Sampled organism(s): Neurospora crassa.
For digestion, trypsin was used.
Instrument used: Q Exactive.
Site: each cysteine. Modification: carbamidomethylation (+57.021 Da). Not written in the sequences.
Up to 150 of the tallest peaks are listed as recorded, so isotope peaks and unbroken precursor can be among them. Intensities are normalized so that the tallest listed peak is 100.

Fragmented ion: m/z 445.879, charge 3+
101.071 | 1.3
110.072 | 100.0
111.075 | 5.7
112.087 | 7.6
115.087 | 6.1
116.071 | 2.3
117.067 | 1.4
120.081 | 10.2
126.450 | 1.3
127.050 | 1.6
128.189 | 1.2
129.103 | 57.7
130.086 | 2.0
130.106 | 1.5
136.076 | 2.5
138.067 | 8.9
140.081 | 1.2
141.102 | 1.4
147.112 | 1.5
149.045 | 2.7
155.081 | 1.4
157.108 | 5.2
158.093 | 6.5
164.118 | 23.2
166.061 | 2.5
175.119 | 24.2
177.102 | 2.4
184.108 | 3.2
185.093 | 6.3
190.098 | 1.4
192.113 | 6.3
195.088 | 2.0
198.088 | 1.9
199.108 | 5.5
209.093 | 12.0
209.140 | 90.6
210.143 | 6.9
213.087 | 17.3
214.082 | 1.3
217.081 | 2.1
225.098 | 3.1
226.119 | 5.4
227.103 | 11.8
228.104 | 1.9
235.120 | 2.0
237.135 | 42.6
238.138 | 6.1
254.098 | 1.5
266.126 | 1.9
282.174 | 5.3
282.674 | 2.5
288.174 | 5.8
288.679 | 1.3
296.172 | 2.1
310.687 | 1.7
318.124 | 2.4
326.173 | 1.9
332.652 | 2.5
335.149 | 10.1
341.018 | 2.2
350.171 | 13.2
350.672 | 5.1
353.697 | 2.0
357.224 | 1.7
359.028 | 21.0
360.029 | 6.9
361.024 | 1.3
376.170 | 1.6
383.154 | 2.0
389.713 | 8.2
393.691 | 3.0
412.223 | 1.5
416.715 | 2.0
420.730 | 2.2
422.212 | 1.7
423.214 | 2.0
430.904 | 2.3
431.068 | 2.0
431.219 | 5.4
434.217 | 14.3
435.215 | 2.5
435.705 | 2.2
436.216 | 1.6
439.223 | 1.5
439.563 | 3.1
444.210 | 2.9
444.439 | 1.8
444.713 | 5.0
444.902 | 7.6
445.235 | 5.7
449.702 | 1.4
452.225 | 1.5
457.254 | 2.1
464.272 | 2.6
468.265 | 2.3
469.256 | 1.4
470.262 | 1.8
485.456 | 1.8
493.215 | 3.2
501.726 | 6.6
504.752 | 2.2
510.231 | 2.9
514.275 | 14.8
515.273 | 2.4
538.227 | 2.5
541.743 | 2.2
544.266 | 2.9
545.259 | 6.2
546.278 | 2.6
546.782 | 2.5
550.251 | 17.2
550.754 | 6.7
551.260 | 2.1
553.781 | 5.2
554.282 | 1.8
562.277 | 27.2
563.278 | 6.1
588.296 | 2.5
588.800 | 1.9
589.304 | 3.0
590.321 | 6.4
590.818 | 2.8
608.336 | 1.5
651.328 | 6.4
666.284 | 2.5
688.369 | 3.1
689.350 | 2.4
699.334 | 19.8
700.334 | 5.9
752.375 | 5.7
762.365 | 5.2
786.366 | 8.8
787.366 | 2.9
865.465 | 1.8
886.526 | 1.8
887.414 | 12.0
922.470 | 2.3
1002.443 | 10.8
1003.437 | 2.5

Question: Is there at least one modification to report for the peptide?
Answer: Modifications to report: none.

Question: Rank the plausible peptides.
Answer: HVPDTSHQVCR
Chance of being right: 99%
Other contenders: n/a

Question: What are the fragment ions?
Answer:
101.07: Q immonium
110.07: H immonium
111.08: H immonium isotope
112.09: R-17 immonium
157.11: y1-18
158.09: y1-17
175.12: y1
185.09: internal-PD-28
209.14: a2
210.14: a2 isotope
213.09: internal-PD
217.08: internal-DT
225.10: internal-SH
237.14: b2
238.14: b2 isotope
266.13: internal-HQ
318.12: y2-17
335.15: y2
350.17: y5^2
350.67: y5^2 isotope
393.69: y6^2
434.22: y3
444.21: y7^2
452.23: internal-SHQV
493.22: y8-17^2
501.73: y8^2
538.23: internal-PDTSH
541.74: y9-17^2
544.27: y4-18
550.25: y9^2
550.75: y9^2 isotope
551.26: y9^2 2nd isotope
562.28: y4
563.28: y4 isotope
666.28: internal-PDTSHQ
699.33: y5
700.33: y5 isotope
786.37: y6
787.37: y6 isotope
887.41: y7
1002.44: y8

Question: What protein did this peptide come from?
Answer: Opsin-1 (nop-1, Q9UW81), residues 112 to 122.

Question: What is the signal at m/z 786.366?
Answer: m/z 786.366 represents y6, namely the last 6 residues (SHQVCR), charge 1+.

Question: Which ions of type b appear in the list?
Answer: b2.